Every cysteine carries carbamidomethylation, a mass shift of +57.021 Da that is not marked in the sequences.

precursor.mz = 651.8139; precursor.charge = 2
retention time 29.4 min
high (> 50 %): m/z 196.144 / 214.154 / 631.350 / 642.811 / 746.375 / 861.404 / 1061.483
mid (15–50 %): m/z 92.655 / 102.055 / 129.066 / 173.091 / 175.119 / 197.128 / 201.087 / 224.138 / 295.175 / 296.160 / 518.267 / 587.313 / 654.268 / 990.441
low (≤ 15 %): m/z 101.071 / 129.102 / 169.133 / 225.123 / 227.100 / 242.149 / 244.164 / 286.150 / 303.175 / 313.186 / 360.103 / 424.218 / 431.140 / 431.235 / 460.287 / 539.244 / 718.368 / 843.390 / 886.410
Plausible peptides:
  QIAEDDLSQQR, strong, 90%
Molecular formula: C52H87N17O22 | Mass error: -6.1 ppm | Explained intensity: 76% | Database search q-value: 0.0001 | Protein: Plectin b (LOC115567390, A0A671WSJ2) | Precursor neutral mass: 1301.613 Da
Assigned peaks: 101.071 -> a1; 102.055 -> imm E; 173.091 -> AE-CO internal; 175.119 -> y1; 201.087 -> AE internal; 214.154 -> a2; 224.138 -> b2-H2O; 225.123 -> b2-NH3; 242.149 -> b2; 286.150 -> y2-NH3; 295.175 -> b3-H2O; 296.160 -> b3-NH3; 303.175 -> y2; 313.186 -> b3; 360.103 -> EDD internal; 424.218 -> b4-H2O; 431.140 -> AEDD internal; 431.235 -> y3; 518.267 -> y4; 539.244 -> b5-H2O; 631.350 -> y5; 642.811 -> precursor-H2O^2+; 654.268 -> b6-H2O; 746.375 -> y6; 843.390 -> y7-H2O; 861.404 -> y7; 990.441 -> y8; 1061.483 -> y9

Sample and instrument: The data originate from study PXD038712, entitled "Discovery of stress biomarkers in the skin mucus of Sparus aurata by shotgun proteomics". Taxonomy: Sparus aurata. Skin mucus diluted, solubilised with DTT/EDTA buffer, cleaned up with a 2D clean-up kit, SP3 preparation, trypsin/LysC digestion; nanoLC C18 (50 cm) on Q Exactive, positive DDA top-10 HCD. Conditions of this sample: material: skin mucus; treatment: hypoxia. The peptides result from digestion with trypsin. Instrument: Q Exactive.